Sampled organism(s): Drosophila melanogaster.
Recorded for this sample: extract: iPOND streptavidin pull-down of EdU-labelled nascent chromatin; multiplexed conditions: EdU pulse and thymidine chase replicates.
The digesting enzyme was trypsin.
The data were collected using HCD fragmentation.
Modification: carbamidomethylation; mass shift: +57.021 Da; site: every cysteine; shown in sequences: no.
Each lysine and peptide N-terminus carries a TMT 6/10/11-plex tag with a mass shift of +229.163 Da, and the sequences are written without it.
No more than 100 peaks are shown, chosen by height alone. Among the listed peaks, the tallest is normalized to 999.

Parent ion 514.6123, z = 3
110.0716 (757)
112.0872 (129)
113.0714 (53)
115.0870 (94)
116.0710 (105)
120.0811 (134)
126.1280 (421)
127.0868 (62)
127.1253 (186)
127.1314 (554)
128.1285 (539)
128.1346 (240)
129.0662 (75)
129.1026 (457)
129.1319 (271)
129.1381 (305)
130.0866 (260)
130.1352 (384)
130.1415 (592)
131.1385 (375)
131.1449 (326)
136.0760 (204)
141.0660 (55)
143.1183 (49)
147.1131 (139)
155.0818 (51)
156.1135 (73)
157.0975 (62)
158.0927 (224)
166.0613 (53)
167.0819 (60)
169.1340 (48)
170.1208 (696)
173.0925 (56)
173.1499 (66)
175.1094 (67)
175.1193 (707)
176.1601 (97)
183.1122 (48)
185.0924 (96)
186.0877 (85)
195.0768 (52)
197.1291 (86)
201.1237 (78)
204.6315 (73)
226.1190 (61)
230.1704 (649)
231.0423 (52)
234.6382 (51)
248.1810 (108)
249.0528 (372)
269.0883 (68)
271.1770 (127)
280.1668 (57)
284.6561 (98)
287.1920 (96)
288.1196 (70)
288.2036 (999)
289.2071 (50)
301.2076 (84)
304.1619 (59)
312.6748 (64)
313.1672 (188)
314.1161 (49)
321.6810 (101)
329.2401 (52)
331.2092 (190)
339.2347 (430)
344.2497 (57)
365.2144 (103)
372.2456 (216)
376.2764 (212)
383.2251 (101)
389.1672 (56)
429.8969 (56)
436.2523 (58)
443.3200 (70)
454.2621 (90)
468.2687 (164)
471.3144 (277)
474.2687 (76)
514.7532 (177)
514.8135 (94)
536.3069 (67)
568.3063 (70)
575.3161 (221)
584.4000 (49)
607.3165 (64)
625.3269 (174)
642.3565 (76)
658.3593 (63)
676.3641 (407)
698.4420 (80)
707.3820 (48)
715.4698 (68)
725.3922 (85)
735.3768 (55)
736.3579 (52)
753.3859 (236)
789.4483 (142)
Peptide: H(ox)ANGQITTADLR, 90%
Modifications: oxidation on H1
Formula: C61[13C]4H109N20[15N]O22
Share of listed intensity explained: 59%
Bond coverage: 10 of 11
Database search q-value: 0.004
Species: Drosophila melanogaster
Observed mass: 1540.815 Da
Order not shown by the fragments: A9-D10
Identified fragments: 110.0716 Imm-H, 112.0872 Imm-R-NH3, 126.1280 reporter, 127.1253 reporter, 127.1314 reporter, 128.1285 reporter, 128.1346 reporter, 129.1319 reporter, 129.1381 reporter, 130.1352 reporter, 130.1415 reporter, 131.1385 reporter, 131.1449 reporter, 158.0927 y1-NH3, 175.1193 y1, 230.1704 whole tag, 271.1770 y2-NH3, 284.6561 b3++, 288.1196 internal-TAD, 288.2036 y2, 289.2071 y2 iso1, 304.1619 b4-H2O++, 313.1672 b4++, 383.2251 b1, 389.1672 internal-TTAD, 436.2523 b2-H2O, 454.2621 b2, 474.2687 y4, 568.3063 b3, 575.3161 y5, 607.3165 b4-H2O, 625.3269 b4, 658.3593 y6-H2O, 676.3641 y6, 725.3922 a5, 735.3768 b5-H2O, 736.3579 b5-NH3, 753.3859 b5, 789.4483 y7